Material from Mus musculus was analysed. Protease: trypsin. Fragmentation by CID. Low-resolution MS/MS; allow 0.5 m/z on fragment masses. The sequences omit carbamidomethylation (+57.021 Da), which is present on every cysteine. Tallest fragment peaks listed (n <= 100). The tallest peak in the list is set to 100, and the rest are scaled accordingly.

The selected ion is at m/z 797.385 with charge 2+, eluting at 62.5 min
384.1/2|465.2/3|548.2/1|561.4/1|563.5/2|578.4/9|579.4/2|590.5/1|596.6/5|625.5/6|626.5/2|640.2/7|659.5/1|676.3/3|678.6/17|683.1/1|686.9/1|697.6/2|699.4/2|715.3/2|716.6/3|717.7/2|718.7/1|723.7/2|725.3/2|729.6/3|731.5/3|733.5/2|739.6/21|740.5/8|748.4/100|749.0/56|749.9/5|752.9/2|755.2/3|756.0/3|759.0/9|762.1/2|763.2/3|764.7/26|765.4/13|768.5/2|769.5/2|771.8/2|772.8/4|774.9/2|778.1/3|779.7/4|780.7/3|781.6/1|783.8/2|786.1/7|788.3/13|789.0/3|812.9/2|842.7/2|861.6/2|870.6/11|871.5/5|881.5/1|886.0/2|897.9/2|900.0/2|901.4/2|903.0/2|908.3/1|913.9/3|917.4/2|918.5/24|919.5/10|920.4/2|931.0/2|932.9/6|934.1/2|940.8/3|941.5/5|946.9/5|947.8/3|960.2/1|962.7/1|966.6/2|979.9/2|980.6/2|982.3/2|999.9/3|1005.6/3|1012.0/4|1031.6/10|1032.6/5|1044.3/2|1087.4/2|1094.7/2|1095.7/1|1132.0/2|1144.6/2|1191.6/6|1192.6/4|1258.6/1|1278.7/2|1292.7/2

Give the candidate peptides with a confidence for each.
AS(ph)PNLIGNTGANSLGK (0.99)

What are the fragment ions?
b5-H3PO4 465.2; b6-H3PO4 578.4; b6-H3PO4 M+1 579.4; b6 676.3; y14++ 678.6; b7 733.5; precursor-H3PO4++ 748.4; precursor-H2O++ 788.3; y9 861.6; y10-NH3 901.4; y10 918.5; y10 M+1 919.5; b10 1005.6; y11 1031.6; y11 M+1 1032.6; y12 1144.6; b14-H3PO4 1292.7

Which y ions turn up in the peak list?
y9, y10, y11, y12 and y14.